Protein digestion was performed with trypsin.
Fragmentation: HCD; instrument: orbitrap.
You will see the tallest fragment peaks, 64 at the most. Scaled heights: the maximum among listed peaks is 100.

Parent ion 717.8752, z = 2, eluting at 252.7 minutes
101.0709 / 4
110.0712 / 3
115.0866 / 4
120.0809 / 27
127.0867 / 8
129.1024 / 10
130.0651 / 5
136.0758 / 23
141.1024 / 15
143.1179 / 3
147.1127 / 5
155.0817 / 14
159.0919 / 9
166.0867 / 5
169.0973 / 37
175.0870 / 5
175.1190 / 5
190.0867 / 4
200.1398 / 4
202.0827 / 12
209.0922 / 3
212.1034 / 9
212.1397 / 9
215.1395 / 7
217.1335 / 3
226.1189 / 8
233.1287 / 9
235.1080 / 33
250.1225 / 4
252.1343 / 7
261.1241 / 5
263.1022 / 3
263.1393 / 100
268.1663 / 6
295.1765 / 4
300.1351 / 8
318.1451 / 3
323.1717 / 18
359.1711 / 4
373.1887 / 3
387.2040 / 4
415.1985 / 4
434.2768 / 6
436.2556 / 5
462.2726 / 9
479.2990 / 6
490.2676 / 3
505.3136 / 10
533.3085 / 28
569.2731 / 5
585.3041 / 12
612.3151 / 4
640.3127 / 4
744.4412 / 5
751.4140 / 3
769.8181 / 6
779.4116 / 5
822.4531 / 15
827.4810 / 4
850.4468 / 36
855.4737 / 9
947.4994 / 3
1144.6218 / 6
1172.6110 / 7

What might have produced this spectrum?
- GPYPPGPLAPPQPF (99%)

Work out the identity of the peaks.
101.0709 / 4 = immonium Q
110.0712 / 3 = ?
115.0866 / 4 = ?
120.0809 / 27 = immonium F
127.0867 / 8 = a_2
129.1024 / 10 = ?
130.0651 / 5 = ?
136.0758 / 23 = immonium Y
141.1024 / 15 = int. AP-CO
143.1179 / 3 = ?
147.1127 / 5 = ?
155.0817 / 14 = b_2
159.0919 / 9 = ?
166.0867 / 5 = y_1
169.0973 / 37 = int. AP
175.0870 / 5 = ?
175.1190 / 5 = ?
190.0867 / 4 = ?
200.1398 / 4 = ?
202.0827 / 12 = ?
209.0922 / 3 = ?
212.1034 / 9 = ?
212.1397 / 9 = ?
215.1395 / 7 = ?
217.1335 / 3 = ?
226.1189 / 8 = int. PQ
233.1287 / 9 = int. PY-CO
235.1080 / 33 = ?
250.1225 / 4 = ?
252.1343 / 7 = int. PPG
261.1241 / 5 = int. PY
263.1022 / 3 = ?
263.1393 / 100 = y_2
268.1663 / 6 = int. GPL
295.1765 / 4 = ?
300.1351 / 8 = b_3-H2O
318.1451 / 3 = b_3
323.1717 / 18 = int. PPQ
359.1711 / 4 = ?
373.1887 / 3 = y_3-H2O
387.2040 / 4 = a_4
415.1985 / 4 = b_4
434.2768 / 6 = ?
436.2556 / 5 = int. PGPLA
462.2726 / 9 = int. PPGPL
479.2990 / 6 = ?
490.2676 / 3 = ?
505.3136 / 10 = ?
533.3085 / 28 = int. PPGPLA
569.2731 / 5 = b_6
585.3041 / 12 = y_5
612.3151 / 4 = ?
640.3127 / 4 = ?
744.4412 / 5 = ?
751.4140 / 3 = a_8
769.8181 / 6 = ?
779.4116 / 5 = b_8
822.4531 / 15 = a_9
827.4810 / 4 = ?
850.4468 / 36 = b_9
855.4737 / 9 = ?
947.4994 / 3 = b_10
1144.6218 / 6 = a_12
1172.6110 / 7 = b_12

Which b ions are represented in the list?
b2, b3, b4, b6, b8, b9, b10 and b12.

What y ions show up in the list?
y1, y2 and y5.